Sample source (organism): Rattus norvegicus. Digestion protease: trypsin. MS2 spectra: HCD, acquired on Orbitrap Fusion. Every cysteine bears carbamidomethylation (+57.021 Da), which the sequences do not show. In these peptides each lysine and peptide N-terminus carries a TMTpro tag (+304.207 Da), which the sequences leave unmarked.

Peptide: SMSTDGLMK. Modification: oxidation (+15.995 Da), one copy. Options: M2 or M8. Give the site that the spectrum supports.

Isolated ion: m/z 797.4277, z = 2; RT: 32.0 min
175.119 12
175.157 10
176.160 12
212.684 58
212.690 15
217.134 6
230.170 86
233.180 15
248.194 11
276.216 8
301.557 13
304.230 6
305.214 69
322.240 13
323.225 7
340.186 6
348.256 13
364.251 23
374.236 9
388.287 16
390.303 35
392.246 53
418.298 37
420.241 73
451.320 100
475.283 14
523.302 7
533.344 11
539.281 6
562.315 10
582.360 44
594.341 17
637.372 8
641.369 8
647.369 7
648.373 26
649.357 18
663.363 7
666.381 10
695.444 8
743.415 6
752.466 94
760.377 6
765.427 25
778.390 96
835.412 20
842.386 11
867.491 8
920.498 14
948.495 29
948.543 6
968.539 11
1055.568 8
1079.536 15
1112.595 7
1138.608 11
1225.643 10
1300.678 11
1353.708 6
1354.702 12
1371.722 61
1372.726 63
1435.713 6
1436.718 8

M2 carries the modification: SM[Oxidation]STDGLMK. y2 at 582.360, y4 at 752.466 and b5 at 842.386 can be matched with the modification on M2, but not with it on M8.

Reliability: high, 99%
Peak assignments: whole tag 305.21 | a1 364.25 | b1 392.25 | y1 451.32 | b2-CH4SO 475.28 | b2 539.28 | b3-CH4SO 562.32 | y2 582.36 | b4-CH4SO 663.36 | y3 695.44 | y4 752.47 | parent-CH4SO++ 765.43 | b5-CH4SO 778.39 | b6-CH4SO 835.41 | b5 842.39 | y5 867.49 | b7-CH4SO 948.50 | y6 968.54 | y7 1055.57 | b8-CH4SO 1079.54 | y8-CH4SO 1138.61